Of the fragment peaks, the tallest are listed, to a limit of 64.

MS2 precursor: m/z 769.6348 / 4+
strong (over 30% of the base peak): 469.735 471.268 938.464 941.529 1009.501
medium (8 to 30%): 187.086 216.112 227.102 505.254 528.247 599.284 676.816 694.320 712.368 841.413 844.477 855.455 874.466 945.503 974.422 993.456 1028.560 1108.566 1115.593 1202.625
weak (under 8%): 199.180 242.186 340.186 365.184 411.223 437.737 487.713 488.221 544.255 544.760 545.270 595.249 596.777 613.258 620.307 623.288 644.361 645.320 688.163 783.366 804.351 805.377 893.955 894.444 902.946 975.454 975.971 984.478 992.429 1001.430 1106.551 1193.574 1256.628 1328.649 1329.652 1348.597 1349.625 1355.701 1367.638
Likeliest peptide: LLK[Carbamidomethyl]PDSSNWSAVAGTYGYVAPELAYAM[Oxidation]K, very low; LLKPD[Carbamidomethyl]SSNWSAVAGTYGYVAPELAYAM[Oxidation]K, very low
Precursor neutral mass: 3074.510 Da
Assignments (best match): {"199.180": "a2", "227.102": "PE internal", "340.186": "PEL internal", "365.184": "y3", "411.223": "APEL internal", "437.737": "y8-CH4SO 2+", "469.735": "y8 2+", "505.254": "y9 2+", "528.247": "y4", "599.284": "y5", "620.307": "b11-NH3 2+", "645.320": "PELAYA internal", "712.368": "y6", "841.413": "y7", "874.466": "y8-CH4SO", "902.946": "b17 2+", "938.464": "y8", "945.503": "y9-CH4SO", "975.971": "b18-NH3 2+", "984.478": "b18 2+", "1009.501": "y9", "1108.566": "y10", "1256.628": "b11", "1328.649": "y12", "1329.652": "y12 13C", "1355.701": "b12"}

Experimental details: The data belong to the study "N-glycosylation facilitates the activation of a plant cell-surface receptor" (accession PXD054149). The sample analysed here came from Arabidopsis thaliana. The study investigates how N-glycosylation of the plant receptor kinase MIK2 promotes recognition of SCOOP peptides and co-receptor BAK1 binding. MIK2-HA was immunopurified from transgenic Arabidopsis seedlings and its N-glycosylation sites were mapped by LC-MS/MS; a single run is provided. For digestion, trypsin was used. MS/MS on Orbitrap Fusion Lumos, fragmentation by HCD.